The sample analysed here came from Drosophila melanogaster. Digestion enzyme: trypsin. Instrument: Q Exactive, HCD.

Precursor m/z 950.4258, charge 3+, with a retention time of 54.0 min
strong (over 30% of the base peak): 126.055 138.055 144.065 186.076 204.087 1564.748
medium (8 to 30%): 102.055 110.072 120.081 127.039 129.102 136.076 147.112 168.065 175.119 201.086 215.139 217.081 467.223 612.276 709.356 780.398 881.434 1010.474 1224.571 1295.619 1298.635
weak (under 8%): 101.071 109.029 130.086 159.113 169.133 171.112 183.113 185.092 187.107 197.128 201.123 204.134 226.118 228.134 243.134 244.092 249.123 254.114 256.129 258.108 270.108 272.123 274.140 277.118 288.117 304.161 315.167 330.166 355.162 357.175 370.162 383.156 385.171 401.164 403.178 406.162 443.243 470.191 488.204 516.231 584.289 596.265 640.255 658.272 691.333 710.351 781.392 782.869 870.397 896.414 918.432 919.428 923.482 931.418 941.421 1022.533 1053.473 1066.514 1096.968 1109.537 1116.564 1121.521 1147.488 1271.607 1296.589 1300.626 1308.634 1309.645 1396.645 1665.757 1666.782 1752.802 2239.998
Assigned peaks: [(175.119, "y1 +R"), (304.161, "y2 +E"), (467.223, "y3 +Y"), (596.265, "y4 +E"), (709.356, "y5 +L"), (780.398, "y6 +A"), (881.434, "y7 +T"), (1010.474, "y8 +E"), (1109.537, "y9 +V"), (1224.571, "y10 +D"), (1295.619, "y11 +A"), (1396.645, "y12 +T"), (1564.748, "y14 +PA"), (782.869, "y14++"), (1752.802, "y16 +ST"), (201.086, "b2 +EA"), (272.123, "b3 +A"), (401.164, "b4 +E"), (488.204, "b5 +S"), (691.333, "y5-H2O"), (254.114, "b3-H2O"), (383.156, "b4-H2O"), (470.191, "b5-H2O"), (658.272, "b7-H2O"), (102.055, "a1"), (138.055, "ox HexNAc fragment"), (144.065, "ox HexNAc fragment"), (168.065, "ox HexNAc-2H2O"), (186.076, "ox HexNAc-H2O"), (204.087, "ox HexNAc"), (2239.998, "Y0"), (215.139, "internal-LE-CO"), (217.081, "internal-ES"), (243.134, "internal-LE"), (270.108, "internal-AES-H2O"), (288.117, "internal-AES"), (330.166, "internal-VET"), (357.175, "internal-STPA"), (136.076, "Imm-Y")]
Best hit: EAAESSTPATADVETALEYER, carrying O-linked sugar of composition HexNAc3 (+609.238 Da) at an undetermined site
Confidence in the match: probable, 90%
Neutral mass: 2848.256 Da